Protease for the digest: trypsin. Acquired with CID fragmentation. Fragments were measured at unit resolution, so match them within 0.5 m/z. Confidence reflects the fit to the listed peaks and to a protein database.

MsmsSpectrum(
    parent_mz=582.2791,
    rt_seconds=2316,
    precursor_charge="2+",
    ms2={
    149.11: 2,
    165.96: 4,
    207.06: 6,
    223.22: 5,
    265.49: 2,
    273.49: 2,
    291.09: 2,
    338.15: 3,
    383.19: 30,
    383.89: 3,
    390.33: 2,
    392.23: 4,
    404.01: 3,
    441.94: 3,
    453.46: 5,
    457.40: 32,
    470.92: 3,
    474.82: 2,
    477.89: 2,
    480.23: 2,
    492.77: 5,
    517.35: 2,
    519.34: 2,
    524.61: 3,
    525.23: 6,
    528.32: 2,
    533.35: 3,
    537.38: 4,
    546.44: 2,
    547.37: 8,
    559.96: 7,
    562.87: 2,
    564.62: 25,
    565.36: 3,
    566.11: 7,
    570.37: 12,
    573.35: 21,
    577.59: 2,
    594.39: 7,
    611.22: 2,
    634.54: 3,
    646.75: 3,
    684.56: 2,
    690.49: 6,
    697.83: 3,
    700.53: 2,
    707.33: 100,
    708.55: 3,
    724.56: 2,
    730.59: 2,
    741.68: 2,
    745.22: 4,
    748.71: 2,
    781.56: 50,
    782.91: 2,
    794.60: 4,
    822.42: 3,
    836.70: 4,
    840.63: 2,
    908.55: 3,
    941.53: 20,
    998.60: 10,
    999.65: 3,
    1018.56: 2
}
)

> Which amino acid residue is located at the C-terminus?
The residue is phenylalanine (F).

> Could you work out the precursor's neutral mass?
1162.544 Da, where the mass equals 2 times (m/z − 1.00728).

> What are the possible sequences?
GPNNPGGISFGF
How sure: 95%

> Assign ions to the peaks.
{"223.22": "y2", "383.19": "b4", "457.40": "y4", "519.34": "b6-H2O", "537.38": "b6", "570.37": "y5", "573.35": "parent-H2O²⁺", "594.39": "b7", "690.49": "b8-NH3", "707.33": "b8", "781.56": "y8", "794.60": "b9", "941.53": "b10", "998.60": "b11", "999.65": "b11 13C"}